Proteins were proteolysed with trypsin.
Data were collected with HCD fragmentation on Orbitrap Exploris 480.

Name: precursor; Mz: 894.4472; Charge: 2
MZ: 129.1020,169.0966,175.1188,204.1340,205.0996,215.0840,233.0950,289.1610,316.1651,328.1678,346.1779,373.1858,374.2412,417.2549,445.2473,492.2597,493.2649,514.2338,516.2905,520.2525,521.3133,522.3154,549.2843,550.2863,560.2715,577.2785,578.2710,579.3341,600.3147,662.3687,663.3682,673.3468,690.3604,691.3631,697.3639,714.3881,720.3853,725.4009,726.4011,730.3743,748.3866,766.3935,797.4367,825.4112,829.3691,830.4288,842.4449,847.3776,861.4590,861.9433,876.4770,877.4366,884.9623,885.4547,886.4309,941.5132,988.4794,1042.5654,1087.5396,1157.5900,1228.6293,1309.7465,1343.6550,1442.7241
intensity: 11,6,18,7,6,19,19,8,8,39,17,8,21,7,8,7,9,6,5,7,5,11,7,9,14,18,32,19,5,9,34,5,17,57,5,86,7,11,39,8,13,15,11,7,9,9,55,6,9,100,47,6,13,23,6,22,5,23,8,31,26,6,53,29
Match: MTIVDADTVQPTNINR (toss-up); MTIVDADTVQPTNLNR (toss-up)
Observed mass: 1786.880 Da
Peak identities (top candidate):
y1+	175.12
a2+	205.10
b2-H2O+	215.08
b2+	233.10
y2+	289.16
b3-H2O+	328.17
b3+	346.18
a4+	417.25
b4+	445.25
y4+	516.29
b5+	560.27
y5-NH3+	600.31
y6-NH3+	697.36
y6+	714.39
y7-NH3+	825.41
b8-H2O+	829.37
y7+	842.44
b8+	847.38
precursor-H2O++	885.45
y8+	941.51
y9+	1042.57
y10+	1157.59
y11+	1228.63
y12+	1343.66
y13+	1442.72